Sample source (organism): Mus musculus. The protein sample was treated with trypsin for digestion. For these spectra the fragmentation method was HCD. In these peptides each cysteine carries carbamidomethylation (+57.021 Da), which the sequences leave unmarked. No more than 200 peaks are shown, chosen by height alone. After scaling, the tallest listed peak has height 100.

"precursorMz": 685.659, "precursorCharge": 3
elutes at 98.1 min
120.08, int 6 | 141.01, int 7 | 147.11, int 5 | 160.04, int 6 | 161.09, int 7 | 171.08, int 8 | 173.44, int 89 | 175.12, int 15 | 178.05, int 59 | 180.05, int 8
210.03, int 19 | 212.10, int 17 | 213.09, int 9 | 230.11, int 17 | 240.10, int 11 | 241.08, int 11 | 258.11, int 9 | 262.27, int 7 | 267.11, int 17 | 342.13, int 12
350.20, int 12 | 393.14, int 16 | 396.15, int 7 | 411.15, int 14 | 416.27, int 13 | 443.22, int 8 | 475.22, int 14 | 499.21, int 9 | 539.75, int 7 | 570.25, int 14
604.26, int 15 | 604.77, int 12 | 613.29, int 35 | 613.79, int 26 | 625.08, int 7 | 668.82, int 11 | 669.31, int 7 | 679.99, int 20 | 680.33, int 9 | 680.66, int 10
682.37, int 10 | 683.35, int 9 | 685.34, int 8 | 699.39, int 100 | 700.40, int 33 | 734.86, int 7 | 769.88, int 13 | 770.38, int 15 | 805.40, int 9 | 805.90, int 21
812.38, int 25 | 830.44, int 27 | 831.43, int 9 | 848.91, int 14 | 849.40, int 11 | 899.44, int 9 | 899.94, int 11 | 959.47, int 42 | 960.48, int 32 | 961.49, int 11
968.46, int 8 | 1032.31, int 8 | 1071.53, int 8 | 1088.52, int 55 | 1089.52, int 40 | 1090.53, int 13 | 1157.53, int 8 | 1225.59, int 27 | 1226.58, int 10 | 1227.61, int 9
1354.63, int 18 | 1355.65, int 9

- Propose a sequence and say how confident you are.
  QETSAALEHEEMPWLQR, 99%

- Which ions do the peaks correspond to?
  175.12 = y1 +R, 416.27 = y3 +LQ, 699.39 = y5 +PW, 350.20 = y5^2+, 830.44 = y6 +M, 959.47 = y7 +E, 1088.52 = y8 +E, 1225.59 = y9 +H, 613.29 = y9^2+, 1354.63 = y10 +E, 769.88 = y12^2+ +AL, 805.40 = y13^2+ +A, 848.91 = y14^2+ +S, 899.44 = y15^2+ +T, 258.11 = b2 +QE, 682.37 = y5-17, 668.82 = y10-18^2+, 669.31 = y10-17^2+, 240.10 = b2-18, 241.08 = b2-17, 342.13 = b3-17, 499.21 = b5-18, 570.25 = b6-18, 683.35 = b7-18, 812.38 = b8-18, 475.22 = b9-18^2+, 539.75 = b10-18^2+, 604.26 = b11-18^2+, 230.11 = a2, 679.99 = prec-17^3+, 267.11 = internal-EH, 396.15 = internal-EHE, 604.77 = b11-18^2+ iso1, 613.79 = y9^2+ iso1, 700.40 = y5 iso1, 770.38 = y12^2+ iso1, 849.40 = y14^2+ iso1, 899.94 = y15^2+ iso1, 960.48 = y7 iso1, 961.49 = y7 iso2, 1089.52 = y8 iso1, 1090.53 = y8 iso2, 1226.58 = y9 iso1

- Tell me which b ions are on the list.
  b2.

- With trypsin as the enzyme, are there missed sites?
  There are none.

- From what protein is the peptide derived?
  TBC1 domain family member 31 (Tbc1d31, Q6NXY1), residues 911 to 927.

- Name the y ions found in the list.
  y1, y3, y5, y6, y7, y8, y9, y10, y12, y13, y14 and y15.